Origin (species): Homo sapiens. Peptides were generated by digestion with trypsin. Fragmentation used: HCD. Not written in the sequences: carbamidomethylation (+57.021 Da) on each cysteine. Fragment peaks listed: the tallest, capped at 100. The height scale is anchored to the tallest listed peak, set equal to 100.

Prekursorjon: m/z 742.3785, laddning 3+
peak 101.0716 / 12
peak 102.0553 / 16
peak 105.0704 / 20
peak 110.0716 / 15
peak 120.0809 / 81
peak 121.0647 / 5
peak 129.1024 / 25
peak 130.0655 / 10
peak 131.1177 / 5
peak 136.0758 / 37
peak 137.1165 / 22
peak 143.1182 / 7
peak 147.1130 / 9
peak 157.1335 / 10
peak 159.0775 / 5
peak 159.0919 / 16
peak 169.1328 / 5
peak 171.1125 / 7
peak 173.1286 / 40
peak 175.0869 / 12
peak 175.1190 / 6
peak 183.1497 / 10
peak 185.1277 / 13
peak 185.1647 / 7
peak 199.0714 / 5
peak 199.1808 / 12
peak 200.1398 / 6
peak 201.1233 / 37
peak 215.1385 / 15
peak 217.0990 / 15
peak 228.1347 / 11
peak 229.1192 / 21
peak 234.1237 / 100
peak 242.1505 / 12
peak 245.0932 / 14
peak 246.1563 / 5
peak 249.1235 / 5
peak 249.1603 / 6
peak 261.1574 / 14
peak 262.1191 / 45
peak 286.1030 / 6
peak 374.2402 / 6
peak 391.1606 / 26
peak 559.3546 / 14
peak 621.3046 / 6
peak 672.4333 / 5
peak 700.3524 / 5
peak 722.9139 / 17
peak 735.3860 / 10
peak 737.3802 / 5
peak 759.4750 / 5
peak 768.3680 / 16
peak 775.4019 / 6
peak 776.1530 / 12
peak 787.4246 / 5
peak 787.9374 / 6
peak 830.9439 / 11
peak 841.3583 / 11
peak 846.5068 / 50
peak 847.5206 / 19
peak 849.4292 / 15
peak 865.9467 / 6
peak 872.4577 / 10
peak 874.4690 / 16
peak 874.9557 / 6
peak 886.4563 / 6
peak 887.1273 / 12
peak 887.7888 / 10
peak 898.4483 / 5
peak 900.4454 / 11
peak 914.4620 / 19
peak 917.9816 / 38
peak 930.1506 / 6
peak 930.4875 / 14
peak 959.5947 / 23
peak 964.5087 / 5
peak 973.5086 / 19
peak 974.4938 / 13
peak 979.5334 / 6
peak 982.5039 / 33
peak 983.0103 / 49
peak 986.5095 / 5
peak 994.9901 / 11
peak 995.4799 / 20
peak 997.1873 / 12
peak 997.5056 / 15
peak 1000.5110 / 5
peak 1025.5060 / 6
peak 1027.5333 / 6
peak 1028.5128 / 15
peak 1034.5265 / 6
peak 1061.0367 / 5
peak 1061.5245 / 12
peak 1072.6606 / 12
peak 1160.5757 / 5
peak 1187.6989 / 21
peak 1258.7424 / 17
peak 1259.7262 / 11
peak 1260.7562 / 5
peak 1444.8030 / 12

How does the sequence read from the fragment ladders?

Taking the precursor at m/z 742.3785 with its charge of 3+, we get a neutral mass of 2224.114 Da.

The y series goes from the C-terminus, and its starting value is water plus a proton (19.018):
y1 147.1130: +128.0952 = K
y2 261.1574: +114.0444 = N
y3 374.2402: +113.0828 = L/I
y5 559.3546: +185.1144 = a mass that would fit G + K
y6 672.4333: +113.0787 = L/I
y7 759.4750: +87.0417 = S
y8 846.5068: +87.0318 = S
y9 959.5947: +113.0879 = L/I
y10 1072.6606: +113.0659 = L/I
y11 1187.6989: +115.0383 = D
y12 1258.7424: +71.0435 = A
y13 1444.8030: +186.0606 = W
Beyond the last y ion, up to the whole peptide (MH+): 780.32 = unidentified residues

b series, read from the N-terminus, beginning at a proton (1.007):
b2 262.1191: +261.1118 = a mass that would fit F + N
b3 391.1606: +129.0415 = E

Between the cleavages of b 391.1606 and y 1444.8030, by the precursor mass: 390.16 = unidentified residues

That gives <gap 261.1118>E<gap 390.16>WADLLSSL<gap 185.1144>LNK; these steps do not settle the rest. L stands for leucine or isoleucine, which have the same mass.

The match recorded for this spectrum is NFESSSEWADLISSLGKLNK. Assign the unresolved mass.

NF weighs 261.111, for the gap of 261.1118.
SSSE weighs 390.139, for the gap of 390.16.
GK weighs 185.116, for the gap of 185.1144.
Calculated mass 2224.101 Da; observed 2224.114 Da.

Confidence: confident
Fragment matches: 147.1130: y1; 261.1574: y2; 374.2402: y3; 559.3546: y5; 672.4333: y6; 759.4750: y7; 846.5068: y8; 959.5947: y9; 1072.6606: y10; 1187.6989: y11; 1258.7424: y12; 1444.8030: y13; 722.9139: y13²⁺; 787.4246: y14²⁺; 830.9439: y15²⁺; 874.4690: y16²⁺; 917.9816: y17²⁺; 982.5039: y18²⁺; 262.1191: b2; 391.1606: b3; 129.1024: y1-H2O; 865.9467: y16-NH3²⁺; 973.5086: y18-H2O²⁺; 245.0932: b2-NH3; 234.1237: a2; 143.1182: internal-LG-CO; 171.1125: internal-LG; 173.1286: internal-IS-CO; 200.1398: internal-LN-CO; 201.1233: internal-IS; 228.1347: internal-LN; 229.1192: internal-DL; 102.0553: Imm-E; 120.0809: Imm-F; 159.0919: Imm-W; 983.0103: y18²⁺ 13C